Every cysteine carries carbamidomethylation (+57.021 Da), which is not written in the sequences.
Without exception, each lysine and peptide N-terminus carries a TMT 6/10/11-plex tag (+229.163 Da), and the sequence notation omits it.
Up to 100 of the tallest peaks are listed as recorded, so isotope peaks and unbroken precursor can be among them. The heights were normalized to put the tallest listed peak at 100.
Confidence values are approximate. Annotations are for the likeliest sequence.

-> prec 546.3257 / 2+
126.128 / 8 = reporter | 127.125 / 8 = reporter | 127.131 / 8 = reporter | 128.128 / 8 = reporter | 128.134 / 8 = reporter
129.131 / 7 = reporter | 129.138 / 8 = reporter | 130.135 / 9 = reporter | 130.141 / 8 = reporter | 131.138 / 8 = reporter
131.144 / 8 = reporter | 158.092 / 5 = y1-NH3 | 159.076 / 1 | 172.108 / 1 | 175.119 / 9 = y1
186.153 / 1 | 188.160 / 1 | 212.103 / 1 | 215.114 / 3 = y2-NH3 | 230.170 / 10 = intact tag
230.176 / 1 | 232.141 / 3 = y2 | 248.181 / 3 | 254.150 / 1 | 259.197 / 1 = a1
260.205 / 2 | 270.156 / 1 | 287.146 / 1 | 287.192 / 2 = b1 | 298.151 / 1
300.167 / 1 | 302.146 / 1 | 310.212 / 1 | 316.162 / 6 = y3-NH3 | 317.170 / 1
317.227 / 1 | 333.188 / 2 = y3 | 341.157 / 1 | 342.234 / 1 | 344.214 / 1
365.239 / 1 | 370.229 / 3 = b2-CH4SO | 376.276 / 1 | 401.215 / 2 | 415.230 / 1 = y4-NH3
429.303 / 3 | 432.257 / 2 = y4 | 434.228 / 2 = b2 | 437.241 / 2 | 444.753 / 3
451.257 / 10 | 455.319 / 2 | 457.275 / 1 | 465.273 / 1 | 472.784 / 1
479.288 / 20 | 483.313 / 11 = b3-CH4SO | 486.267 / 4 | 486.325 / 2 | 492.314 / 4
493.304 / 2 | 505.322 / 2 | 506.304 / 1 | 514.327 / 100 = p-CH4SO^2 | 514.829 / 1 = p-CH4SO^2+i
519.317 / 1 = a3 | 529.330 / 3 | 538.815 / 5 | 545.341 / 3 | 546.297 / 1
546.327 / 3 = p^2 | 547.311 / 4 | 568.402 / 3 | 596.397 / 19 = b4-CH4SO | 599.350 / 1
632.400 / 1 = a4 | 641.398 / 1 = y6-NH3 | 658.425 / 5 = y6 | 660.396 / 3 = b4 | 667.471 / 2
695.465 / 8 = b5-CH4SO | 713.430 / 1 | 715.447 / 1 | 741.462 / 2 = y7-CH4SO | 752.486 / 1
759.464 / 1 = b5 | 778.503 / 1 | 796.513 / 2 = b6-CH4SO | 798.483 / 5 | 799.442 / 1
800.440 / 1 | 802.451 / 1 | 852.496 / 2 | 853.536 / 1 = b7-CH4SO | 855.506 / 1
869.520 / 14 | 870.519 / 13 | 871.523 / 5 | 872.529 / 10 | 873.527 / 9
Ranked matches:
- GM(ox)LLVTGR, probability 0.90
Mods: oxidation on M2 | Molecular formula: C44[13C]4H87N12[15N]O13S | Theoretical neutral mass: 1090.6372 Da | Error: -0.3 ppm | From protein: Glycogen debranching enzyme (Agl, A6HVA9) | Neutral mass: 1090.637 Da | Residues whose order the peaks leave open: none

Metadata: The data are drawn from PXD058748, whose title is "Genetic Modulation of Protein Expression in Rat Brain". The sample comes from Rattus norvegicus. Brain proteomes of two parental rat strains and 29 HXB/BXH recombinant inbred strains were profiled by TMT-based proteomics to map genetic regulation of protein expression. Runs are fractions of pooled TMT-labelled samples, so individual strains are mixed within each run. Sample conditions: material: whole brain. The digest was prepared with trypsin. Instrument: Orbitrap Fusion, HCD.